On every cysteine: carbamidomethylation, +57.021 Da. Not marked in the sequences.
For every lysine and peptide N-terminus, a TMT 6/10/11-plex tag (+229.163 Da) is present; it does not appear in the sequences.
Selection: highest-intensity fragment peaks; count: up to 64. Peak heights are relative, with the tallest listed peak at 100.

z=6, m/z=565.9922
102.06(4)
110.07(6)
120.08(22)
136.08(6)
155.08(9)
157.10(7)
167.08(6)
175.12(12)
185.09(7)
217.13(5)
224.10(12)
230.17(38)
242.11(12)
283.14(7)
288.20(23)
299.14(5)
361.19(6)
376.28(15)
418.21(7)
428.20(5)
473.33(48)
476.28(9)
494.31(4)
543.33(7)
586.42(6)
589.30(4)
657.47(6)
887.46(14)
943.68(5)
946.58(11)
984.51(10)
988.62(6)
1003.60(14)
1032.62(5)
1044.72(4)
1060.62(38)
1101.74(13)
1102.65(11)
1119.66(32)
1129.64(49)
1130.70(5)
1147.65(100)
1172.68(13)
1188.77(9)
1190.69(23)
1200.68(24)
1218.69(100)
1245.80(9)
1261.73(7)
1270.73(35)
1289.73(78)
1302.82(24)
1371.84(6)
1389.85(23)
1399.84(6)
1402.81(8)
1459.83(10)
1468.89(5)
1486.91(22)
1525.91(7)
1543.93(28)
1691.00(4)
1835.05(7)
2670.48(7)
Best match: KASGSGGGSAALGPSGFGPSGGSGTKLPK 99%
Mods: only the fixed ones
Precursor mass error: +0.5 ppm
Intensity explained: 80%
Cleavages seen: 22 of 28
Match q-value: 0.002
Protein match: Bromodomain-containing protein 2 (BRD2, P25440)
Residues: 589-617
Precursor neutral mass: 3389.910 Da
Order not fixed by the main ion series: K1-G6, S15-G16
Fragment matches:
imm. F	120.08
internal-GP	155.08
internal-PS-CO	157.10
internal-PS-H2O	167.08
internal-PS	185.09
internal-GPS-H2O	224.10
cleaved tag	230.17
internal-GPS	242.11
internal-GPSG	299.14
y1	376.28
y2	473.33
y3	586.42
y4	943.68
b6	946.58
b7	1003.60
a8	1032.62
y5	1044.72
b8	1060.62
y6	1101.74
a9	1119.66
b9-H2O	1129.64
b9	1147.65
y7	1188.77
a10	1190.69
b10-H2O	1200.68
b10	1218.69
y8	1245.80
a11	1261.73
b11	1289.73
y9	1302.82
y10-H2O	1371.84
y10	1389.85
b12	1402.81
b13	1459.83
y11-H2O	1468.89
y11	1486.91
y12-H2O	1525.91
y12	1543.93
y13	1691.00
y15	1835.05

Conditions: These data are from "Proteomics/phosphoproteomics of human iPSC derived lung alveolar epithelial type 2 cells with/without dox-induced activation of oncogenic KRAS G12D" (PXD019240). The sample was obtained from Homo sapiens. Conditions of this sample: strain: iPSC line with NKX2-1 GFP and SFTPC tdTomato reporters; material: iPSC-derived alveolar epithelial type 2 cells; genotype: doxycycline-inducible KRAS G12D in AAVS1; extract: whole proteome; tmt mix: doxycycline vs vehicle. Digestion protease: trypsin. The data come from Q Exactive HF-X. Peaks come from MaxQuant's processed lists, in which most multiply charged fragments are given as 1+.